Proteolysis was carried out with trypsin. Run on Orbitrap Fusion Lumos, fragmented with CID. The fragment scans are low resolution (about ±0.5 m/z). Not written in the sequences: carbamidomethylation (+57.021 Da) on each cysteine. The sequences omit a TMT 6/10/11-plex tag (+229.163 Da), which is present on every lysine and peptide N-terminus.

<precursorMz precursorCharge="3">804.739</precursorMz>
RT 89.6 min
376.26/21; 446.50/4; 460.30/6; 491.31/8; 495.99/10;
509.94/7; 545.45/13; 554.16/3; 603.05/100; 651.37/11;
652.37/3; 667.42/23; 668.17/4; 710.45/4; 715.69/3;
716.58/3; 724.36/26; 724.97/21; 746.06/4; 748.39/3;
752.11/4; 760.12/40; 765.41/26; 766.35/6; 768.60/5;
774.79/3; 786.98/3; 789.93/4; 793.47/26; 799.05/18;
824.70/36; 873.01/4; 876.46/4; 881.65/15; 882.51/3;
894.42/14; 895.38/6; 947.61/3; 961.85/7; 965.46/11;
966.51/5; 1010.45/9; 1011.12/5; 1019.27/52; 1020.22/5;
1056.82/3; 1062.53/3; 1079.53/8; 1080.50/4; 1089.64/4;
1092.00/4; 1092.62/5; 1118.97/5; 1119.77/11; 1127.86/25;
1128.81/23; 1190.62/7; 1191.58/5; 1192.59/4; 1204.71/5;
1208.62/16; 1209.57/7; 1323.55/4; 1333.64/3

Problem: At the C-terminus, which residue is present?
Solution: K = lysine.

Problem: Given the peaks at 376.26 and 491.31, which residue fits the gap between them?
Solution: For a gap of 115.05, the match is aspartate (D), with residue mass 115.03.

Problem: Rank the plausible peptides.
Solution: AKTCVADENAENCDK
Confidence in the match: almost certain, 99%

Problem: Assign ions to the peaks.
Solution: 376.26 (y1) | 460.30 (b4++) | 491.31 (y2) | 509.94 (b5++) | 545.45 (b6++) | 603.05 (b7++) | 651.37 (y3) | 652.37 (y3 isotope) | 667.42 (b8++) | 724.36 (b9++) | 748.39 (y4-NH3) | 760.12 (b10++) | 765.41 (y4) | 766.35 (y4 isotope) | 799.05 (precursor-H2O+++) | 824.70 (b11++) | 876.46 (y5-H2O) | 881.65 (b12++) | 894.42 (y5) | 895.38 (y5 isotope) | 965.46 (y6) | 966.51 (y6 isotope) | 1010.45 (b14-NH3++ or b14-H2O++) | 1019.27 (b14++) | 1062.53 (y7-NH3) | 1079.53 (y7) | 1080.50 (y7 isotope) | 1089.64 (b6) | 1204.71 (b7) | 1208.62 (y8) | 1209.57 (y8 isotope) | 1323.55 (y9) | 1333.64 (b8)